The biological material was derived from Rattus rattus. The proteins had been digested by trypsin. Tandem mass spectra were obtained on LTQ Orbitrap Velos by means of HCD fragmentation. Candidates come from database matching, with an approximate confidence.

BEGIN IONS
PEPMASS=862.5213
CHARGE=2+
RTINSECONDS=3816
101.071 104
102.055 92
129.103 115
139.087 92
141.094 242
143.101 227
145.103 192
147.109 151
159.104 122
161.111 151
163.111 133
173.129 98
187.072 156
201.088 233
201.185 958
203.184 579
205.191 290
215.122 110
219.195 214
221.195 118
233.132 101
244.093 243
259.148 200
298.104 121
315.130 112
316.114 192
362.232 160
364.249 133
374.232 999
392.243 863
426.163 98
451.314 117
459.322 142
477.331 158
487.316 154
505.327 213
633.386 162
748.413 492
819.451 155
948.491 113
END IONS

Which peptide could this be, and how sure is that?
1. [+304.2054]-SIQDAELLVK[+304.2054]: 99%

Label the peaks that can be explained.
451.31 is y1, 392.24 is b1, 505.33 is b2, 633.39 is b3, 748.41 is b4, 819.45 is b5, 948.49 is b6, 487.32 is b2-H2O, 364.25 is a1, 477.33 is a2, 298.10 is int. DAE-H2O, 315.13 is int. QDA, 316.11 is int. DAE, 101.07 is immonium Q, 102.06 is immonium E

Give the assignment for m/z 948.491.
The signal at m/z 948.491 is annotated b6: the first 6 residues (SIQDAE), charge 1+.

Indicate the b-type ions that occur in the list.
b1, b2, b3, b4, b5 and b6.